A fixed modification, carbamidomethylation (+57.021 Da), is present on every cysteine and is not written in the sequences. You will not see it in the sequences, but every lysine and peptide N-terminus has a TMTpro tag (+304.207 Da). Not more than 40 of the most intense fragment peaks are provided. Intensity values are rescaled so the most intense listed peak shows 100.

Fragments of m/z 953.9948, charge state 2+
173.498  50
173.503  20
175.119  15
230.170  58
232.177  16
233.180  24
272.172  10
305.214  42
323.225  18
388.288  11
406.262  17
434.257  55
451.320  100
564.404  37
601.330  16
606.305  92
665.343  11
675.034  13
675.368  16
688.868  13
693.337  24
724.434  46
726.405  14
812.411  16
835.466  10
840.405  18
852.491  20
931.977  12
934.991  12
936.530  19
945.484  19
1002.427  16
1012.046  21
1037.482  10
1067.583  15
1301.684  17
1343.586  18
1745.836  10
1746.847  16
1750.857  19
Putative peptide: EGDSFNTQCLK
How sure: secure, 99%
Close rivals: none
Modifications: only the fixed ones
Formula: C69[13C]14H133N17[15N]4O27S
Monoisotopic mass: 1905.9752 Da
Error: -0.1 ppm
Share of listed intensity explained: 58%
Backbone bonds with an ion: 8 of 10
Observed mass: 1905.975 Da
Residues the ladder does not order: G2-D3, N6-T7
Peak identities:
- 305.214: cleaved tag
- 406.262: a(1)
- 434.257: b(1)
- 451.320: y(1)
- 564.404: y(2)
- 606.305: b(3)
- 665.343: a(4)
- 693.337: b(4)
- 724.434: y(3)
- 812.411: a(5)
- 835.466: y(4)-NH3
- 840.405: b(5)
- 852.491: y(4)
- 945.484: precursor-NH3^2
- 1037.482: b(7)-H2O
- 1067.583: y(6)
- 1301.684: y(8)
- 1343.586: b(9)

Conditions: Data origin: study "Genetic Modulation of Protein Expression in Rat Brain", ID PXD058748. The sample comes from Rattus norvegicus. Sample conditions: material: whole brain. The protein sample was treated with trypsin for digestion. MS/MS on Orbitrap Fusion, fragmentation by HCD.